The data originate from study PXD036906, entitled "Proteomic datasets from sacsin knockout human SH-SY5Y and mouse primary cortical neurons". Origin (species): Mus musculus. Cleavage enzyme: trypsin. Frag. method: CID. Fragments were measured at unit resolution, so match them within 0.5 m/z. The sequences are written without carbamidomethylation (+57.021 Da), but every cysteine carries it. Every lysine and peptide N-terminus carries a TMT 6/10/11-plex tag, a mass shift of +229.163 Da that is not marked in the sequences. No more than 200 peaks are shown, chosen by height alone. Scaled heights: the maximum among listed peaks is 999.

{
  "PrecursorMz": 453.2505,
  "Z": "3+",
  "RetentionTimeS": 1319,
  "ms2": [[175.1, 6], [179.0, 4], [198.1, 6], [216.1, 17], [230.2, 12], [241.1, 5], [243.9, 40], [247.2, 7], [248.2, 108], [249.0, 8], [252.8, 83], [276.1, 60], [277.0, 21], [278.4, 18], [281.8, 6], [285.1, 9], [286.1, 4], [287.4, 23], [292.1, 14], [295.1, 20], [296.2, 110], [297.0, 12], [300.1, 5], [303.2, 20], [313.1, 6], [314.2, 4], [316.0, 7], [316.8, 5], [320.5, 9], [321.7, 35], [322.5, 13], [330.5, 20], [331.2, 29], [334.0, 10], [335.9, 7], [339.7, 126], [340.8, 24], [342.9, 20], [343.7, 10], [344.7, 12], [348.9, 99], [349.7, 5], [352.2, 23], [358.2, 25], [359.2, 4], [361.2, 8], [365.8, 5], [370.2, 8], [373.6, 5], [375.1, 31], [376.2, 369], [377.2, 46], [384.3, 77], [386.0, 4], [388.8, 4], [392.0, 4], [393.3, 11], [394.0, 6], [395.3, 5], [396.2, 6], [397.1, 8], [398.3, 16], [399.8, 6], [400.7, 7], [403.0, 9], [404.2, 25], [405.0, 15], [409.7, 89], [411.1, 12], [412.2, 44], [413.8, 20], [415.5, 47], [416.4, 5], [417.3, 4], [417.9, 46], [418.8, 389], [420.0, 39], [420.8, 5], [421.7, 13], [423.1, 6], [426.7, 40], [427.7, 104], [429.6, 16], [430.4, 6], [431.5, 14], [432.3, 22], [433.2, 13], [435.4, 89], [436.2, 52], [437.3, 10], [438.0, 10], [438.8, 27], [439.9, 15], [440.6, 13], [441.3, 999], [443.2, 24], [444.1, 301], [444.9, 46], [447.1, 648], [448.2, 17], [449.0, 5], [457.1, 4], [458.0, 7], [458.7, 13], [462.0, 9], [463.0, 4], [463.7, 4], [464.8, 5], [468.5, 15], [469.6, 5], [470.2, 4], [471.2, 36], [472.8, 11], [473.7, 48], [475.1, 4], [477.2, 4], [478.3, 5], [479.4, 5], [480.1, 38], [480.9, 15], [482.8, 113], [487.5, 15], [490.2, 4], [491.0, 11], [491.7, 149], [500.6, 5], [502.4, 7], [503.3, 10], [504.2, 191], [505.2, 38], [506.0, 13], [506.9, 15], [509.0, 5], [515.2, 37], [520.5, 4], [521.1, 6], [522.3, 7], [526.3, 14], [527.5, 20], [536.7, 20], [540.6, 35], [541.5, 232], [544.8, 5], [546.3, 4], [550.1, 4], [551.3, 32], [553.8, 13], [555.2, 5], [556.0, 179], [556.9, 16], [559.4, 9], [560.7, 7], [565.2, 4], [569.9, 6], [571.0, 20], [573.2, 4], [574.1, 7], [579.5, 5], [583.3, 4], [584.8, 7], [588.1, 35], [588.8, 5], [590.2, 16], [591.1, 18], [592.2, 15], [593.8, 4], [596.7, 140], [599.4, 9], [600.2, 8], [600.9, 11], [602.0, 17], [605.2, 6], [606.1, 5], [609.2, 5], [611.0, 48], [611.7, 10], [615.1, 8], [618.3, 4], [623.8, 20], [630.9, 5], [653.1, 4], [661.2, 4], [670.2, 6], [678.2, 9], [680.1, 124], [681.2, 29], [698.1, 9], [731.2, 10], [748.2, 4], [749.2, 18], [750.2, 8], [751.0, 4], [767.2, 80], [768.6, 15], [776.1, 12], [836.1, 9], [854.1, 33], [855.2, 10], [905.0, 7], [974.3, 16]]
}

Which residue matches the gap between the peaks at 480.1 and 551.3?
They sit 71.2 apart, and that matches alanine (A) (residue mass 71.0).

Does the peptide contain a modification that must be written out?
No, there is none to report.

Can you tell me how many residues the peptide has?
8 residues long.

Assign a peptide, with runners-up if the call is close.
YSAESSQK
Conf.: 99%
Alternative assignments: n/a

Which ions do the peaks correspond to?
252.8 [y2 2+]; 296.2 [y3 2+]; 339.7 [y4 2+]; 358.2 [y1-H2O]; 359.2 [y1-H2O iso1]; 376.2 [y1]; 377.2 [y1 iso1]; 384.3 [b5 2+]; 404.2 [y5 2+]; 418.8 [b6-H2O 2+]; 427.7 [b6 2+]; 447.1 [p-H2O 3+]; 480.1 [b2]; 480.9 [b2 iso1]; 482.8 [b7-H2O 2+]; 491.7 [b7 2+]; 504.2 [y2]; 505.2 [y2 iso1]; 551.3 [b3]; 680.1 [b4]; 681.2 [b4 iso1]; 767.2 [b5]